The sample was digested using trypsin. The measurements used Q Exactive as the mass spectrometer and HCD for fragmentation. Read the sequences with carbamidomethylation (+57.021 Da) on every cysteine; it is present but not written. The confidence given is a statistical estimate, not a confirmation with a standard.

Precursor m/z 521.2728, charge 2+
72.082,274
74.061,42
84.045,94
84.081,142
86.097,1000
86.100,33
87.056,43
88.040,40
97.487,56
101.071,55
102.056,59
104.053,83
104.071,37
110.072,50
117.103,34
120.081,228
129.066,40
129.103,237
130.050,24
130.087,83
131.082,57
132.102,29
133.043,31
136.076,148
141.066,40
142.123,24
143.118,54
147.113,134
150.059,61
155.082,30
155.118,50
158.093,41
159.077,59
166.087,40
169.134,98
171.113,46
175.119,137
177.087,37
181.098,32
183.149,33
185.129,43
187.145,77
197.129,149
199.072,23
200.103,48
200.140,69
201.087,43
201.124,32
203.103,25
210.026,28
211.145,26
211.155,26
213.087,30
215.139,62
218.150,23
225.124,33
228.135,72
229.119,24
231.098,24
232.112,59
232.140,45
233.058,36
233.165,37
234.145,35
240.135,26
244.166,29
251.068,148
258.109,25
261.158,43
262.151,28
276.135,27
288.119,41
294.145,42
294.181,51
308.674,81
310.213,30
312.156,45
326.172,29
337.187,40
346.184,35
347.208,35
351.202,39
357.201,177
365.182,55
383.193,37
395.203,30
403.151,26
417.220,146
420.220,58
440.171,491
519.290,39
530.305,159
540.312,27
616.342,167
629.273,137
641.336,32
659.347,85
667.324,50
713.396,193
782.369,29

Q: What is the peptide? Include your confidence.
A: [-17.0265]-QLSAELANGR (99%)

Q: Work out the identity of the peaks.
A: 175.119 y1; 232.140 y2; 346.184 y3; 417.220 y4; 530.305 y5; 659.347 y6; 225.124 b2; 312.156 b3; 383.193 b4; 158.093 y1-17; 641.336 y6-18; 294.145 b3-18; 365.182 b4-18; 84.045 a1; 197.129 a2; 288.119 internal SAE; 86.097 immonium L/I; 87.056 immonium N; 101.071 immonium Q; 102.056 immonium E